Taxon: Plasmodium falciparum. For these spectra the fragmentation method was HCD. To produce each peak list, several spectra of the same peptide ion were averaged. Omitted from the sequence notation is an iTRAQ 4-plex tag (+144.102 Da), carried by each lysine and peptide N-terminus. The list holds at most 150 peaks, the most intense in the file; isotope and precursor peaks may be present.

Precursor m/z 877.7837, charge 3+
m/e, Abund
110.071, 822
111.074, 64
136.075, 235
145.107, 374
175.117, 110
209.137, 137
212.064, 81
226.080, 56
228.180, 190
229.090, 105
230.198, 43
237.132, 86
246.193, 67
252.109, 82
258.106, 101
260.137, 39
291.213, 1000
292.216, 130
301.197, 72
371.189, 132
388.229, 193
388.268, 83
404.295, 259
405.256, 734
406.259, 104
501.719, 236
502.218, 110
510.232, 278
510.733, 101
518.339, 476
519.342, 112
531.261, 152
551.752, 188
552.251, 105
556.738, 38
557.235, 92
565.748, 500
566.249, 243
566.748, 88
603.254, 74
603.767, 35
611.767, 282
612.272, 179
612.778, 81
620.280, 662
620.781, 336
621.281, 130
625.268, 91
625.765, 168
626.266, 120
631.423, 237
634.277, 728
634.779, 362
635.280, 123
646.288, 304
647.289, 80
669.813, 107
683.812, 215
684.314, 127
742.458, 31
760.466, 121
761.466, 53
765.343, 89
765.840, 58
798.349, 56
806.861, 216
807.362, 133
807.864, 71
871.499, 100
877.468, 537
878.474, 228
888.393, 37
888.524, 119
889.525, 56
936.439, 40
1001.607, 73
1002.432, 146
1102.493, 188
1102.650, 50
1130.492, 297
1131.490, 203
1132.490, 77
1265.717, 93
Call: DRDDQNNQHVYTIQELINK, probability 99%
Modified residues: only the fixed ones | Explained intensity: 70% | Bond coverage: 16 of 18 | Residues the ladder does not order: R2-D3, Q5-N6
Peak identities: 291.213 -> y1; 405.256 -> y2; 518.339 -> y3; 631.423 -> y4; 760.466 -> y5; 888.524 -> y6; 1001.607 -> y7; 1102.650 -> y8; 1265.717 -> y9; 260.137 -> b1; 531.261 -> b3; 646.288 -> b4; 888.393 -> b6; 1002.432 -> b7; 501.719 -> b7^2; 1130.492 -> b8; 565.748 -> b8^2; 634.277 -> b9^2; 683.812 -> b10^2; 765.343 -> b11^2; 936.439 -> b14^2; 742.458 -> y5-H2O; 871.499 -> y6-NH3; 556.738 -> b8-H2O^2; 557.235 -> b8-NH3^2; 625.268 -> b9-H2O^2; 625.765 -> b9-NH3^2; 806.861 -> b12-H2O^2; 1102.493 -> a8; 209.137 -> internal HV-CO; 229.090 -> internal NN; 237.132 -> internal HV; 258.106 -> internal QE; 371.189 -> internal IQE; 110.071 -> H immonium; 136.075 -> Y immonium; 145.107 -> tag ion; 111.074 -> H immonium+i; 292.216 -> y1+i; 406.259 -> y2+i; 502.218 -> b7^2+i; 519.342 -> y3+i; 566.249 -> b8^2+i; 566.748 -> b8^2+2i; 626.266 -> b9-NH3^2+i; 634.779 -> b9^2+i; 635.280 -> b9^2+2i; 647.289 -> b4+i; 684.314 -> b10^2+i; 761.466 -> y5+i; 765.840 -> b11^2+i; 807.362 -> b12-H2O^2+i; 807.864 -> b12-H2O^2+2i; 889.525 -> y6+i; 1131.490 -> b8+i; 1132.490 -> b8+2i